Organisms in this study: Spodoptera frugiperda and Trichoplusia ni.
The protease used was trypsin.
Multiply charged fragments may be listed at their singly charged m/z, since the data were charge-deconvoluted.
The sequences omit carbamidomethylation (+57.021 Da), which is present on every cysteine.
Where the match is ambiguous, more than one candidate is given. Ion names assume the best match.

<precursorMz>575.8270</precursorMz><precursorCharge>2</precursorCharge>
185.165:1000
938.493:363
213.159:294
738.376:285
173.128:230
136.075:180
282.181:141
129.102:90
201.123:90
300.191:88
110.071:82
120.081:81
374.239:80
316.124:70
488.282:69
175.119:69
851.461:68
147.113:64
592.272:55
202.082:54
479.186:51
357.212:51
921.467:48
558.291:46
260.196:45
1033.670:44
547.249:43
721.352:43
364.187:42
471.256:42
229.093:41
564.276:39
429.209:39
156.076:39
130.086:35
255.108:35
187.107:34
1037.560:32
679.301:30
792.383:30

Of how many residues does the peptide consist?
A total of 10 residues.

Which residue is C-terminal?
Lysine, symbol K.

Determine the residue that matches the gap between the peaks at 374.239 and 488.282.
The gap is 114.043, which matches asparagine (N), residue mass 114.043.

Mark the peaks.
[(129.102, "y1-H2O+"), (130.086, "y1-NH3+"), (136.075, "immonium Y"), (147.113, "y1+"), (173.128, "internal-SL-CO"), (185.165, "a2+"), (187.107, "internal-VS"), (201.123, "internal-SL"), (202.082, "internal-SN"), (213.159, "b2+"), (229.093, "internal-NN"), (260.196, "y2+"), (282.181, "b3-H2O+"), (300.191, "b3+"), (316.124, "internal-SNN"), (357.212, "y3-NH3+"), (364.187, "internal-SLY"), (374.239, "y3+"), (429.209, "internal-SNNL"), (471.256, "y4-NH3+"), (479.186, "internal-YSNN"), (488.282, "y4+"), (558.291, "y5-NH3+"), (721.352, "y6-NH3+"), (738.376, "y6+"), (851.461, "y7+"), (921.467, "y8-NH3+"), (938.493, "y8+"), (1037.560, "y9+")]

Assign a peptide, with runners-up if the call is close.
LVSLYSNNLK - 0.99

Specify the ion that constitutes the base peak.
The ion at m/z 185.165 is a2+, corresponding to the first 2 residues (LV), charge 1+, minus CO.

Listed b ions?
b2 and b3.

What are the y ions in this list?
y1, y2, y3, y4, y6, y7, y8 and y9.